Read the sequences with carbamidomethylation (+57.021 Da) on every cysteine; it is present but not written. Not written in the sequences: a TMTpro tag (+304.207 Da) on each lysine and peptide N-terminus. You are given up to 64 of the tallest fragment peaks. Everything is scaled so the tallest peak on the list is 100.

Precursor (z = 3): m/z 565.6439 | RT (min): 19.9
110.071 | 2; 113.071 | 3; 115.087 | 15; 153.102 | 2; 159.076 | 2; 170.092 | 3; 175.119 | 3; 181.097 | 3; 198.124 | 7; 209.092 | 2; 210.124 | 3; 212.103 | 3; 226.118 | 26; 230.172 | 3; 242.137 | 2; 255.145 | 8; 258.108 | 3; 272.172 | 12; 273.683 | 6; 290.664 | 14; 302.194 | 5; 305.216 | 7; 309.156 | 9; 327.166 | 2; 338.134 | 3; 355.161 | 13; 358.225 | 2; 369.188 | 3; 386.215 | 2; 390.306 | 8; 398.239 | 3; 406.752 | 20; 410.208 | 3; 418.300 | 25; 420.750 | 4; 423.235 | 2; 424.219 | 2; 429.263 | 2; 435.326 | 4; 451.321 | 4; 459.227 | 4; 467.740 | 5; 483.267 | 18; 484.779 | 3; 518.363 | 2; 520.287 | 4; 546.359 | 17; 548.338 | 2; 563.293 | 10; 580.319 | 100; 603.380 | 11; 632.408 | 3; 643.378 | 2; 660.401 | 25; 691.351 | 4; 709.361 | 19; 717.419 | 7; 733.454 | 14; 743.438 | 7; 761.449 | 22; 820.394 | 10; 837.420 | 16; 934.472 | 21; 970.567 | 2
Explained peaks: int(GT) (159.076), y1 (175.119), int(PQ-28) (198.124), int(PN) (212.103), int(PQ) (226.118), y4^2 (242.137), y2-17 (255.145), int(QE) (258.108), y2 (272.172), y5^2 (290.664), intact tag (305.216), int(PPN) (309.156), int(TPQ) (327.166), int(PQE) (355.161), y3-17 (369.188), y3 (386.215), a1 (390.306), y7-18^2 (410.208), b1 (418.300), y8-17^2 (459.227), y8^2 (467.740), y4 (483.267), a2 (518.363), b2 (546.359), y5-17 (563.293), y5 (580.319), b3 (603.380), a4 (632.408), b4-17 (643.378), b4 (660.401), y6-18 (691.351), y6 (709.361), a5 (733.454), b5-18 (743.438), b5 (761.449), y7-17 (820.394), y7 (837.420), y8 (934.472)
Leading candidate: LQGGTPQEPPNPR [99%]
PTMs: only the fixed ones; Elemental formula: C67[13C]7H120N20[15N]2O23; Calculated mass: 1693.9072 Da; Precursor error: +1.6 ppm; Explained intensity: 81%; Protein match: Kinesin light chain 2 (KLC2, Q9H0B6); Residues: 564-576; Taxon: Homo sapiens; Stretches of unproven order: none

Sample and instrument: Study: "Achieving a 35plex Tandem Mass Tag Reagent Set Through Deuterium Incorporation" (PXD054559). Species of origin: Homo sapiens. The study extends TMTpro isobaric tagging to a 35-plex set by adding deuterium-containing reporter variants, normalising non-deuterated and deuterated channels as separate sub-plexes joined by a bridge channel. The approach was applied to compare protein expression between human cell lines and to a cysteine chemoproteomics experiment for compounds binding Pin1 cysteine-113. Proteins were cut into peptides with trypsin. These are HCD spectra.